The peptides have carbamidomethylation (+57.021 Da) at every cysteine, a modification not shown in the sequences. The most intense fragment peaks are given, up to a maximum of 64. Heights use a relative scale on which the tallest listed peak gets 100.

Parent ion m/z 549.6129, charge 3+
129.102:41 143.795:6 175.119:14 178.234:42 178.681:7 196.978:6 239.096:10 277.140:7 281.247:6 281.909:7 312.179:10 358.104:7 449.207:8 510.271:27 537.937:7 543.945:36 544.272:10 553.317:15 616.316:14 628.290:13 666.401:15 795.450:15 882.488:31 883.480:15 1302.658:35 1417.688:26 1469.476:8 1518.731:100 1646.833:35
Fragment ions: {"y1": 175.119, "y2": 312.179, "y4": 553.317, "y5": 666.401, "y6": 795.450, "y7": 882.488, "y8 2+": 510.271, "y10 2+": 616.316, "y11": 1302.658, "y12": 1417.688, "y13": 1518.731, "b6": 628.290, "p-NH3 3+": 543.945, "p": 1646.833}
Proposed peptide: KTDAPDHSEIQLHR
Certainty: 0.99
Alternatives: none close
Chemical formula: C69H111N23O24
Mass error: -0.2 ppm
Explained intensity: 67%
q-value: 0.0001
From protein: LysM and putative peptidoglycan-binding domain-containing protein 3 (LOC113503791, A0A7E5WNI1)
Protein positions: 22-35
Observed mass: 1645.817 Da
Order not shown by the fragments: P5-D6, Q11-L12

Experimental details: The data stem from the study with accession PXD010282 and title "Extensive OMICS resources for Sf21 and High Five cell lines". Species listed for the study: Spodoptera frugiperda and Trichoplusia ni. Sample details: strain: High Five; material: cells; extract: tryptic peptides, high pH reversed-phase prefractionated; method: MaxQuant Andromeda peak list, HCD FTMS. Digestion protease: trypsin. The software merged each recognised isotope cluster into one peak at charge 1.